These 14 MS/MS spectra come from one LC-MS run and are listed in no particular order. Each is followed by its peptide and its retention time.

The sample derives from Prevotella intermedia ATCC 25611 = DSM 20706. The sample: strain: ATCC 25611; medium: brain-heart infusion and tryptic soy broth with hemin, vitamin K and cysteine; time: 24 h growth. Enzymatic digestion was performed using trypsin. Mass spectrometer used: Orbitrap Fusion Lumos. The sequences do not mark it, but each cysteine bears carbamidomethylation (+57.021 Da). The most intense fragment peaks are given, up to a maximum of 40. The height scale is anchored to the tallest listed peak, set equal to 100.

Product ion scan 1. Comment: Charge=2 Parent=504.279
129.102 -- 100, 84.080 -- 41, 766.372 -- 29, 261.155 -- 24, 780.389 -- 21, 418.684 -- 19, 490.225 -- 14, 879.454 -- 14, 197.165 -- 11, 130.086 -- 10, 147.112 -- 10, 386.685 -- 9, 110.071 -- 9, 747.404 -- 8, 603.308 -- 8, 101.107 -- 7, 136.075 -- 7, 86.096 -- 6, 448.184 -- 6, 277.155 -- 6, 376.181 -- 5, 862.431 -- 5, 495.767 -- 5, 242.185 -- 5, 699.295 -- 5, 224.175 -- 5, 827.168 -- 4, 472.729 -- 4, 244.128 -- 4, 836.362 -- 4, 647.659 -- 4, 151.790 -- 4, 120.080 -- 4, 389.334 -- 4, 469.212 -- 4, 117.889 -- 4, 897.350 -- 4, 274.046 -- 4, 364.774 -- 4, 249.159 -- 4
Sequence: KLYINDNK (99%)
Fragment assignments:
* 129.10 = y1-H2O
* 84.08 = imm K-NH3
* 766.37 = y6
* 261.16 = y2
* 490.23 = y4
* 879.45 = y7
* 130.09 = y1-NH3
* 147.11 = y1
* 747.40 = b6
* 603.31 = y5
* 101.11 = a1
* 136.08 = imm Y
* 86.10 = imm L/I
* 376.18 = y3
* 862.43 = y7-NH3
* 495.77 = precursor-NH3^2
* 242.19 = b2
* 224.18 = b2-H2O
* 244.13 = y2-NH3
RT: 21.3 min

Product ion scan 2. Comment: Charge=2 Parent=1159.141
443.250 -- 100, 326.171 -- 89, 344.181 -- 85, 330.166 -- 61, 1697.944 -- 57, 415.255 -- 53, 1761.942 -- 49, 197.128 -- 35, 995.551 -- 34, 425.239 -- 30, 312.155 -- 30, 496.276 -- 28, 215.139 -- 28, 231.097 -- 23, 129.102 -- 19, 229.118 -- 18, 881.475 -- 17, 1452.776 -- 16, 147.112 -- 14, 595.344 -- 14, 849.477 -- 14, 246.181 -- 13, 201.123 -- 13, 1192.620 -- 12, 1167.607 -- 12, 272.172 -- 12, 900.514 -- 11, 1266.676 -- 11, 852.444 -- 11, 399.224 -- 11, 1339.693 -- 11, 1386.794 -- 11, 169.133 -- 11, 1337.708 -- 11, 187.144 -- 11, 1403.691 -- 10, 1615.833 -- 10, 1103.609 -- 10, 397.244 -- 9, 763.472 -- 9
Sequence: ITEVIPVDLAVEQM[Oxidation]KEFIVK (99%)
Fragment assignments:
* 443.25 = b4
* 326.17 = b3-H2O
* 344.18 = b3
* 330.17 = internal TEV
* 1697.94 = y15-CH4SO
* 415.26 = a4
* 1761.94 = y15
* 197.13 = b2-H2O
* 425.24 = b4-H2O
* 312.16 = internal PVD
* 496.28 = internal PVDLA
* 215.14 = b2
* 231.10 = internal TE
* 129.10 = y1-H2O
* 229.12 = internal EV
* 881.48 = y15^2
* 147.11 = y1
* 595.34 = internal PVDLAV
* 849.48 = b8-H2O
* 246.18 = y2
* 201.12 = internal EV-CO
* 1167.61 = y9
* 1266.68 = y10
* 399.22 = internal VDLA
* 1386.79 = y12-CH4SO
* 1337.71 = y11
* 187.14 = a2
* 1103.61 = y9-CH4SO
* 763.47 = y6
RT: 47.6 min

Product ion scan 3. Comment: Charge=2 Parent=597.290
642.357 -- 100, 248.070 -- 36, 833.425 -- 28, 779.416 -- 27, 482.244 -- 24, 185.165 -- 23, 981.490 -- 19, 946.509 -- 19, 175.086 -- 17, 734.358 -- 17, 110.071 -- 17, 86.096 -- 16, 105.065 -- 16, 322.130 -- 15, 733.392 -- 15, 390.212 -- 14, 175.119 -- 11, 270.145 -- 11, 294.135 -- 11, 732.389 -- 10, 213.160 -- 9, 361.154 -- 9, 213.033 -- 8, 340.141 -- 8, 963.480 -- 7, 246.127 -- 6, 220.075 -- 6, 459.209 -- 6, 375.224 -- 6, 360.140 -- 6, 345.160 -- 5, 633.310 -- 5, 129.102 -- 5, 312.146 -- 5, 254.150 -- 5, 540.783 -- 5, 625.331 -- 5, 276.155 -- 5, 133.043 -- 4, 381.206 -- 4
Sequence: SCIVTEEVEK (99%)
Fragment assignments:
* 248.07 = b2
* 833.43 = y7
* 946.51 = y8
* 734.36 = y6
* 86.10 = imm L/I
* 361.15 = b3
* 220.08 = a2
* 459.21 = internal VTEE
* 375.22 = y3
* 360.14 = internal TEE
* 633.31 = y5
* 129.10 = y1-H2O
* 276.16 = y2
* 133.04 = imm C(cam)
RT: 27.5 min

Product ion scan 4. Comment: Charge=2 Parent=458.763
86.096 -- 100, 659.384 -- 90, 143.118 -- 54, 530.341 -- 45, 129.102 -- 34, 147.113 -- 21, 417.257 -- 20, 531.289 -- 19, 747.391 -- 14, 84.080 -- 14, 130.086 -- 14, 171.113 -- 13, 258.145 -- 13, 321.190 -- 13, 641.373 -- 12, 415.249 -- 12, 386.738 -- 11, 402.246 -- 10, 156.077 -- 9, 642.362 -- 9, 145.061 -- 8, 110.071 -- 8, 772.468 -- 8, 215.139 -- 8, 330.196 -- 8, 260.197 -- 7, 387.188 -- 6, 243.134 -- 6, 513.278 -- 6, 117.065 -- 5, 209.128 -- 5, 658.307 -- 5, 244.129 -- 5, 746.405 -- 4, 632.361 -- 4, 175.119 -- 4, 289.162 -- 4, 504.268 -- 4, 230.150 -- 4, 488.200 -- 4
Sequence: SGIEINRK (99%)
Fragment assignments:
* 86.10 = imm L/I
* 659.38 = y5
* 143.12 = internal GI-CO
* 530.34 = y4
* 129.10 = y1-H2O
* 147.11 = y1
* 417.26 = y3
* 84.08 = imm K-NH3
* 130.09 = y1-NH3
* 171.11 = internal GI
* 258.15 = b3
* 321.19 = y5-H2O^2
* 641.37 = y5-H2O
* 415.25 = y7^2
* 386.74 = y6^2
* 642.36 = y5-NH3
* 145.06 = b2
* 772.47 = y6
* 215.14 = internal IE-CO
* 330.20 = y5^2
* 387.19 = b4
* 243.13 = internal IE
* 513.28 = internal EINR
* 117.07 = a2
* 230.15 = a3
RT: 20.6 min

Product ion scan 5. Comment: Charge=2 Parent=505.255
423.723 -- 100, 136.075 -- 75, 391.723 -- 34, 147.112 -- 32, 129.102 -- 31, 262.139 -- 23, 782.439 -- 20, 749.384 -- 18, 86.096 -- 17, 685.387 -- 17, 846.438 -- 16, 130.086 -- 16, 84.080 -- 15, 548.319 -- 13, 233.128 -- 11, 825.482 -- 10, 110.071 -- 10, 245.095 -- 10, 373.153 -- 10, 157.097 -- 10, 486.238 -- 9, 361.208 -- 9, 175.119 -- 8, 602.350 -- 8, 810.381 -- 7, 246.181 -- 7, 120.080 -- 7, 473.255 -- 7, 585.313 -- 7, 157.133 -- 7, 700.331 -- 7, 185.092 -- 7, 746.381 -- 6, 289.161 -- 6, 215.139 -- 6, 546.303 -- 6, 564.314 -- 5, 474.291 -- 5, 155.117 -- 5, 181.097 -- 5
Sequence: YPM[Oxidation]QLVDK (99%)
Fragment assignments:
* 423.72 = y7^2
* 136.08 = imm Y
* 391.72 = y7-CH4SO^2
* 147.11 = y1
* 129.10 = y1-H2O
* 262.14 = y2
* 782.44 = y7-CH4SO
* 749.38 = y6
* 86.10 = imm L/I
* 685.39 = y6-CH4SO
* 846.44 = y7
* 130.09 = y1-NH3
* 84.08 = imm K-NH3
* 233.13 = a2
* 245.10 = internal PM[Oxidation]
* 373.15 = internal PM[Oxidation]Q
* 486.24 = internal PM[Oxidation]QL
* 361.21 = y3
* 602.35 = y5
* 473.26 = precursor-CH4SO^2
* 700.33 = internal PM[Oxidation]QLVD
* 474.29 = y4
RT: 25.9 min

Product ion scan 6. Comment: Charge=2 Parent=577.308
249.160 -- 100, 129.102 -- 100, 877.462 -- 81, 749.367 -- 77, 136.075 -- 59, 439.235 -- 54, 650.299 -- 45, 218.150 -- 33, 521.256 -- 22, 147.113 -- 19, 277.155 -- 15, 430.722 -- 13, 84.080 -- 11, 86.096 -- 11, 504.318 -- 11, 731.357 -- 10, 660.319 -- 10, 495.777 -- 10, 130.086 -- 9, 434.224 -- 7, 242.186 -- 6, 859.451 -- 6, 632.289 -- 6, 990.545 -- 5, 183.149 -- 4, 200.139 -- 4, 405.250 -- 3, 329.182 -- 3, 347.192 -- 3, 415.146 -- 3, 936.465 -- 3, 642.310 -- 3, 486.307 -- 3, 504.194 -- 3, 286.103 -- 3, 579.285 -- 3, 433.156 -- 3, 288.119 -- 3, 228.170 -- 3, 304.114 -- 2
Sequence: YIKVESSEAK (99%)
Fragment assignments:
* 249.16 = a2
* 129.10 = y1-H2O
* 877.46 = y8
* 749.37 = y7
* 136.08 = imm Y
* 439.24 = y8^2
* 650.30 = y6
* 218.15 = y2
* 521.26 = y5
* 147.11 = y1
* 277.16 = b2
* 430.72 = y8-NH3^2
* 84.08 = imm K-NH3
* 86.10 = imm L/I
* 504.32 = b4
* 731.36 = y7-H2O
* 495.78 = y9^2
* 130.09 = y1-NH3
* 434.22 = y4
* 242.19 = internal IK
* 859.45 = y8-H2O
* 632.29 = y6-H2O
* 990.55 = y9
* 200.14 = y2-H2O
* 405.25 = b3
* 329.18 = y3-H2O
* 347.19 = y3
* 936.47 = b8
* 486.31 = b4-H2O
* 286.10 = internal ESS-H2O
* 433.16 = internal ESSE
* 288.12 = internal SEA
* 228.17 = internal KV
* 304.11 = internal ESS
RT: 20.9 min

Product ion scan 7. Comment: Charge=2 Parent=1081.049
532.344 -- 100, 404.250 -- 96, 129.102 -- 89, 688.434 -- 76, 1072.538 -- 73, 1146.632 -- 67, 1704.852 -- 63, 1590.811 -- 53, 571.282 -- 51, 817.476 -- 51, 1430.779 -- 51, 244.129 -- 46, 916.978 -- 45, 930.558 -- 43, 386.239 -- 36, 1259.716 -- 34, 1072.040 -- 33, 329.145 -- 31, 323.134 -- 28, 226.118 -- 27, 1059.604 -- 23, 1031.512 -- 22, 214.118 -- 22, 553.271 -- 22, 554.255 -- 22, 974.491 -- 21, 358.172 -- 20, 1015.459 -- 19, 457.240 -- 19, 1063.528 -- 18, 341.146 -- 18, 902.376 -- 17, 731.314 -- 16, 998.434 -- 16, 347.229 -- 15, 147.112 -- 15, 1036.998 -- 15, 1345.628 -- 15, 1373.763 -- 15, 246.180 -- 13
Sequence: VNDKNCGNLSEIEGVKGTVK (99%)
Fragment assignments:
* 532.34 = y5
* 404.25 = y4
* 129.10 = y1-H2O
* 688.43 = y7
* 1072.54 = precursor-NH3^2
* 1146.63 = y11
* 1704.85 = y16
* 1590.81 = y15
* 571.28 = b5
* 817.48 = y8
* 1430.78 = y14
* 244.13 = internal DK
* 916.98 = y17^2
* 930.56 = y9
* 386.24 = y4-H2O
* 1259.72 = y12
* 1072.04 = precursor-H2O^2
* 329.15 = b3
* 1059.60 = y10
* 1031.51 = y19^2
* 214.12 = b2
* 553.27 = b5-H2O
* 554.26 = b5-NH3
* 974.49 = y18^2
* 358.17 = internal NDK
* 1015.46 = b9
* 457.24 = b4
* 902.38 = b8
* 731.31 = b6
* 998.43 = b9-NH3
* 347.23 = y3
* 147.11 = y1
* 1373.76 = y13
* 246.18 = y2
RT: 26.8 min

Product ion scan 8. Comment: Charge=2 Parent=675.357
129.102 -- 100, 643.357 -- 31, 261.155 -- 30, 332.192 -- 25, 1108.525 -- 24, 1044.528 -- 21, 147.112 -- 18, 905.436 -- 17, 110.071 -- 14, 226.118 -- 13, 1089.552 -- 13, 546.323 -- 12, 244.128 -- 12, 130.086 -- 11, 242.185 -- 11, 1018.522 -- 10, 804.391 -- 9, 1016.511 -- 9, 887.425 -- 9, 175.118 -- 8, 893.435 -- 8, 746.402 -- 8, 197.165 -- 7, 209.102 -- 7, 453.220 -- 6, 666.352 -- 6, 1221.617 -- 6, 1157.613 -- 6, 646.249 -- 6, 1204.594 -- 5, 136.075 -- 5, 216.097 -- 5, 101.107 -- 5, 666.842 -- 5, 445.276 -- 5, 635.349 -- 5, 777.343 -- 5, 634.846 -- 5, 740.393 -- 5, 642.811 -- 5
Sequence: KISQM[Oxidation]AETIANK (99%)
Fragment assignments:
* 129.10 = y1-H2O
* 643.36 = precursor-CH4SO^2
* 261.16 = y2
* 332.19 = y3
* 1108.53 = y10
* 1044.53 = y10-CH4SO
* 147.11 = y1
* 905.44 = b8
* 1089.55 = b10
* 546.32 = y5
* 244.13 = y2-NH3
* 130.09 = y1-NH3
* 242.19 = b2
* 1018.52 = b9
* 804.39 = b7
* 887.43 = b8-H2O
* 893.44 = y8
* 746.40 = y7
* 453.22 = b8^2
* 666.35 = precursor-H2O^2
* 1221.62 = y11
* 1157.61 = y11-CH4SO
* 1204.59 = y11-NH3
* 216.10 = internal SQ
* 101.11 = a1
* 666.84 = precursor-NH3^2
* 445.28 = y4
* 740.39 = b7-CH4SO
RT: 21.7 min

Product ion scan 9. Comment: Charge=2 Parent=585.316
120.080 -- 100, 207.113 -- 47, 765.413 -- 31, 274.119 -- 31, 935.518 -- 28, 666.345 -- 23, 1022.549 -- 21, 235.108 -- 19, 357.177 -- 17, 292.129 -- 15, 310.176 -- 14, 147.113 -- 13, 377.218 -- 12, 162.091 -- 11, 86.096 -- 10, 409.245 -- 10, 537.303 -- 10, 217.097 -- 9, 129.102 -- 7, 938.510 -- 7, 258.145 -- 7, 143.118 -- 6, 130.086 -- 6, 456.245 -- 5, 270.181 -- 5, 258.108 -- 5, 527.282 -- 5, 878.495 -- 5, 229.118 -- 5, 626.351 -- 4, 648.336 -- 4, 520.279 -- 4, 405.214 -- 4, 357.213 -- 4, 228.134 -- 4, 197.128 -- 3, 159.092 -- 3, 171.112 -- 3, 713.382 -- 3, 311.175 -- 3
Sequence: FSGLVEQVYK (99%)
Fragment assignments:
* 120.08 = imm F
* 207.11 = a2
* 765.41 = y6
* 274.12 = b3-H2O
* 935.52 = y8
* 666.35 = y5
* 1022.55 = y9
* 235.11 = b2
* 357.18 = internal VEQ
* 292.13 = b3
* 310.18 = y2
* 147.11 = y1
* 377.22 = a4
* 86.10 = imm L/I
* 409.25 = y3
* 537.30 = y4
* 217.10 = b2-H2O
* 129.10 = y1-H2O
* 258.15 = internal SGL
* 143.12 = internal GL-CO
* 130.09 = y1-NH3
* 456.25 = internal VEQV
* 270.18 = internal GLV
* 258.11 = internal EQ
* 878.50 = y7
* 229.12 = internal VE
* 648.34 = y5-H2O
* 520.28 = y4-NH3
* 405.21 = b4
* 357.21 = internal SGLV
* 228.13 = internal QV
* 171.11 = internal GL
RT: 36.2 min

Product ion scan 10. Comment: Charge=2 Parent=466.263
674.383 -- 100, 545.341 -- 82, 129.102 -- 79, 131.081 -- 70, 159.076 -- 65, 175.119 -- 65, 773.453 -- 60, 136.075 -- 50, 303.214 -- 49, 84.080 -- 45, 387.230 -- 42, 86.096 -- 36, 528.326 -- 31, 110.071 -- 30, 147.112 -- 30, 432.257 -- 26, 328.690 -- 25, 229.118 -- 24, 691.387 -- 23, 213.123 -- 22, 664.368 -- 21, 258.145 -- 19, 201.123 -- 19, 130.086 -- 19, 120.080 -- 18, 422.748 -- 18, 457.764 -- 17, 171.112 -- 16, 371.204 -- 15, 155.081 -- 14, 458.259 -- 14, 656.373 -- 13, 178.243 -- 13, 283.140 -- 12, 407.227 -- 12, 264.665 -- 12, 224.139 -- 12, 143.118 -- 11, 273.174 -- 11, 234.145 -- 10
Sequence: SAVEIEKR (99%)
Fragment assignments:
* 674.38 = y5
* 545.34 = y4
* 131.08 = a2
* 159.08 = b2
* 175.12 = y1
* 773.45 = y6
* 303.21 = y2
* 84.08 = imm K-NH3
* 387.23 = y6^2
* 86.10 = imm L/I
* 432.26 = y3
* 328.69 = y5-H2O^2
* 229.12 = internal VE
* 258.15 = b3
* 201.12 = internal VE-CO
* 422.75 = y7^2
* 171.11 = internal AV
* 656.37 = y5-H2O
* 143.12 = internal AV-CO
* 273.17 = y4^2
RT: 19.4 min

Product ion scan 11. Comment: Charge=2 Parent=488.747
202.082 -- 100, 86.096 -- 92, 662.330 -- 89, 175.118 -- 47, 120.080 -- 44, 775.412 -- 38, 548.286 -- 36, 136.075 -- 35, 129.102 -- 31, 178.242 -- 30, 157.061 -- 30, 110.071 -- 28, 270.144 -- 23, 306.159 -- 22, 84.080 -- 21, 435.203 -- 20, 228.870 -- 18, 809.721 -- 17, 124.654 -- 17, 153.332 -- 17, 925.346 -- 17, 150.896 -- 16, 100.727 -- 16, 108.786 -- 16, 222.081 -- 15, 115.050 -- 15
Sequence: SNINLEMR (99%)
Fragment assignments:
* 202.08 = b2
* 86.10 = imm L/I
* 662.33 = y5
* 175.12 = y1
* 775.41 = y6
* 548.29 = y4
* 306.16 = y2
* 435.20 = y3
RT: 29.2 min

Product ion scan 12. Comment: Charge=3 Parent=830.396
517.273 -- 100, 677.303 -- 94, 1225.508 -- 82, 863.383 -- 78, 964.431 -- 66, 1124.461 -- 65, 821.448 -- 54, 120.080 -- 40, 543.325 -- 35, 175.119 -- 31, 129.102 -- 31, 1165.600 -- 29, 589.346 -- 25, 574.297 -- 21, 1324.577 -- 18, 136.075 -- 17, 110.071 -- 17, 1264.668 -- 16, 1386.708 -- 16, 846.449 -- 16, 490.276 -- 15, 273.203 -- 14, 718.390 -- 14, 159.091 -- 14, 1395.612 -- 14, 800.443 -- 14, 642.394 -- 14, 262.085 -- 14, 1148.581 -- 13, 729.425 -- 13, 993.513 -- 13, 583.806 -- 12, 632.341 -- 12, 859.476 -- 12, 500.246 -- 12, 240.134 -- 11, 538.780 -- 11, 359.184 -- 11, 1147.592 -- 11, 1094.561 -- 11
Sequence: [Gln->pyro-Glu]-QKHLVEQFTAVTCTWCPTGSR (99%)
Fragment assignments:
* 517.27 = y5
* 677.30 = y6
* 1225.51 = y10
* 863.38 = y7
* 964.43 = y8
* 1124.46 = y9
* 120.08 = imm F
* 175.12 = y1
* 1165.60 = b10
* 589.35 = b5
* 574.30 = b10-H2O^2
* 1324.58 = y11
* 110.07 = imm H
* 1264.67 = b11
* 846.45 = b7
* 490.28 = b4
* 718.39 = b6
* 159.09 = imm W
* 1395.61 = y12
* 262.09 = internal TC
* 1148.58 = b10-NH3
* 993.51 = b8
* 500.25 = y5-NH3
* 240.13 = b2
* 538.78 = b9-H2O^2
* 359.18 = b3-H2O
* 1147.59 = b10-H2O
* 1094.56 = b9
Another precursor seems to contribute: LFNKEPQVLGIHAGLECGLISEKYPNVDM[Oxidation]M[Oxidation]SVGPTLR/5 at m/z 829.82, with y5 543.33, b5 632.34, y6 642.39, y7 729.43
RT: 43.7 min

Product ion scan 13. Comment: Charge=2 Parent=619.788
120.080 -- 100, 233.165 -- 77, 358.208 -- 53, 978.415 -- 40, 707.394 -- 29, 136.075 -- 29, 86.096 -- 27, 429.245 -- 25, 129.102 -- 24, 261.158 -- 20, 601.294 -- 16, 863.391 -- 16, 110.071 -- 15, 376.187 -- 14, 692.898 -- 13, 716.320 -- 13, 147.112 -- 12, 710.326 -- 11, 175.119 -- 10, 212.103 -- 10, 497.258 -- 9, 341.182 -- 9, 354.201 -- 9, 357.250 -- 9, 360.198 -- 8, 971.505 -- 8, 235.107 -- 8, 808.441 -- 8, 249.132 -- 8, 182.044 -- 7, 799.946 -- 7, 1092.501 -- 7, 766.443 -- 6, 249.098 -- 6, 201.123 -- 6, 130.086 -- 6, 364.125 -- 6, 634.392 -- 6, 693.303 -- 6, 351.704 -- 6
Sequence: FLDFDGDAPNK (99%)
Fragment assignments:
* 120.08 = imm F
* 233.17 = a2
* 358.21 = y3
* 978.42 = b9
* 86.10 = imm L/I
* 429.25 = y4
* 129.10 = y1-H2O
* 261.16 = b2
* 601.29 = y6
* 863.39 = y8
* 376.19 = b3
* 716.32 = y7
* 147.11 = y1
* 212.10 = internal PN
* 341.18 = y3-NH3
* 130.09 = y1-NH3
RT: 38.1 min

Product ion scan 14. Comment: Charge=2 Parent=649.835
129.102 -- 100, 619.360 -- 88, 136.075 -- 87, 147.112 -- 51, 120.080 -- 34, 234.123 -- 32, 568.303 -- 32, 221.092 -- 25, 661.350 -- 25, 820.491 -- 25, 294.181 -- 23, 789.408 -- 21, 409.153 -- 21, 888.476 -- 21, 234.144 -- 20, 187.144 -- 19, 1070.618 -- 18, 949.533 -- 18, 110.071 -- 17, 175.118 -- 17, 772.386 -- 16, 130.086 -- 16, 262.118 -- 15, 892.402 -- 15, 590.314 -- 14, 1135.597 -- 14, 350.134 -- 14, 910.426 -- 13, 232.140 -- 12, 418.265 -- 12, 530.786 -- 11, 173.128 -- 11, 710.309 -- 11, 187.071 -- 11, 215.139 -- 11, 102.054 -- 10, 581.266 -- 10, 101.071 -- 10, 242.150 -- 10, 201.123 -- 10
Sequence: YGEEGDKLLFK (99%)
Fragment assignments:
* 129.10 = y1-H2O
* 136.08 = imm Y
* 147.11 = y1
* 120.08 = imm F
* 568.30 = y10^2
* 221.09 = b2
* 820.49 = y7
* 294.18 = y2
* 949.53 = y8
* 130.09 = y1-NH3
* 892.40 = b8
* 1135.60 = y10
* 350.13 = b3
* 530.79 = y9-H2O^2
* 102.05 = imm E
Another precursor seems to contribute: NFM[Oxidation]VQAGDLASK/2 at m/z 648.82, with y2 234.14, b2 262.12, b3 409.15, y4 418.27, y6 590.31, y7 661.35, y8 789.41, y9 888.48
RT: 31.8 min